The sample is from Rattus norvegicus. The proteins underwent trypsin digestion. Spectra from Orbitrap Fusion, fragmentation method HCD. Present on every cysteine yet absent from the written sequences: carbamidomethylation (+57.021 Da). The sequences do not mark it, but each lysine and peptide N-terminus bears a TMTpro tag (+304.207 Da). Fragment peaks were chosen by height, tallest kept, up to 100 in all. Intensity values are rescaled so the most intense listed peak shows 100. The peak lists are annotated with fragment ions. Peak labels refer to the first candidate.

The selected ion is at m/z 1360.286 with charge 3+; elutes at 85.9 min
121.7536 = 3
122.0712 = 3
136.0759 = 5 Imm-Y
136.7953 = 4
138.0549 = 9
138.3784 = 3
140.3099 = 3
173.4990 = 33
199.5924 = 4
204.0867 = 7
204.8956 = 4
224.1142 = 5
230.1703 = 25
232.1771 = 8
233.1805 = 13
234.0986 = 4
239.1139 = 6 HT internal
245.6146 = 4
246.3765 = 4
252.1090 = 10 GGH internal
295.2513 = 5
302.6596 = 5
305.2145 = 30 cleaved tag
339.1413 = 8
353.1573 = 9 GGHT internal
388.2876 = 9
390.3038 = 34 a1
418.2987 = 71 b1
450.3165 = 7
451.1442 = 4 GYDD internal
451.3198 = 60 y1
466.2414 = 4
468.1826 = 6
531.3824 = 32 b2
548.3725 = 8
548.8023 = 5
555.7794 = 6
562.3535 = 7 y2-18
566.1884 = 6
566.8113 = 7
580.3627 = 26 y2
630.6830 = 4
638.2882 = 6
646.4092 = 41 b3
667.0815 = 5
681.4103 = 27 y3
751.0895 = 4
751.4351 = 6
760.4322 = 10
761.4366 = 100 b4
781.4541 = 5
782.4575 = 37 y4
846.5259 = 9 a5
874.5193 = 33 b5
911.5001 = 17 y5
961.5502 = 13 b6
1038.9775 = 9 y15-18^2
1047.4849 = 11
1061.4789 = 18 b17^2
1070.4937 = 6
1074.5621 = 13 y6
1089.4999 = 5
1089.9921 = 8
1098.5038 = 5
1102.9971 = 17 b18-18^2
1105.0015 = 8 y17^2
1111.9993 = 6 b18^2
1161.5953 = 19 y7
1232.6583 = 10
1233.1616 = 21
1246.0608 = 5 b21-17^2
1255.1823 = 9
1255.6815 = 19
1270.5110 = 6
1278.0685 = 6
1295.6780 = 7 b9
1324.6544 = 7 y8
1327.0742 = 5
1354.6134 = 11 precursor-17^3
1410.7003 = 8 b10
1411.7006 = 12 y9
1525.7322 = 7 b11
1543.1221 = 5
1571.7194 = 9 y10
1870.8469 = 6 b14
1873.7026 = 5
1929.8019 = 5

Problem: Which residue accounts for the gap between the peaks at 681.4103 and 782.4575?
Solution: The residue mass of threonine (T) is 101.0477, which matches the gap of 101.0472.

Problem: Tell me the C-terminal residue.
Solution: That is lysine (K).

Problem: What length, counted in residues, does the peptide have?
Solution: Peptide length = 31 residues.

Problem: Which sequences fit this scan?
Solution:
#1 LLDDISNGYDDTEDGGHTLGDCSYSYETTEK, probability 0.99

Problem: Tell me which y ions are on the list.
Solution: y1, y2, y3, y4, y5, y6, y7, y8, y9, y10 and y17.

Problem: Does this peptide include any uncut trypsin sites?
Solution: Count: 0.

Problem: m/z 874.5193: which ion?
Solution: Ion: b5. m/z: 874.5193. Corresponds to the first 5 residues (LLDDI), charge 1+.

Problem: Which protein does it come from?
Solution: Microtubule-associated protein 1B (Map1b, P15205), residues 1976 to 2006.